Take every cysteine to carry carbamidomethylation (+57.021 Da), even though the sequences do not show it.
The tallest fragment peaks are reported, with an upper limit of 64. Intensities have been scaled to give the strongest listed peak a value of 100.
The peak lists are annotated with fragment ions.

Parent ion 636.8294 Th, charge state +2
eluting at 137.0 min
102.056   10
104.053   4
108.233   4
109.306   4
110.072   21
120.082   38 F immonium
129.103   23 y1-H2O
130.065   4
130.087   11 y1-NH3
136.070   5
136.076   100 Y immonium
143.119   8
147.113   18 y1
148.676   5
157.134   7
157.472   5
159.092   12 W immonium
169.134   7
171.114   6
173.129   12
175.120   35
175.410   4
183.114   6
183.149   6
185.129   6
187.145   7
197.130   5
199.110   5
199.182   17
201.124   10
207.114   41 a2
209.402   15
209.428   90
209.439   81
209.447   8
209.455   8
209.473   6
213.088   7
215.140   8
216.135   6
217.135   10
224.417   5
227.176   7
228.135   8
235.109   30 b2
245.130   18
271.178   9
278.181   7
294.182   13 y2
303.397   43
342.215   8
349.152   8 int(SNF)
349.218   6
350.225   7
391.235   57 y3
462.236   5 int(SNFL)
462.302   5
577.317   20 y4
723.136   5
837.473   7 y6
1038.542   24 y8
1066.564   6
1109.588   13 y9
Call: YASNFLWPFK [99%]
Modifications: none
Calculated mass: 1271.6339 Da
Share of listed intensity explained: 42%
Backbone bonds with an ion: 7 of 9
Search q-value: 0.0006
Protein match: Large ribosomal subunit protein uL30 (RpL7, P32100)
Taxon: Drosophila melanogaster
Precursor neutral mass: 1271.644 Da
Stretches of unproven order: S3-N4, F5-L6

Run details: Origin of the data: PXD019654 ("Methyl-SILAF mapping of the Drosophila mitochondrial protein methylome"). Taxon: Drosophila melanogaster. Cleavage enzyme: trypsin. Precursors were fragmented using HCD.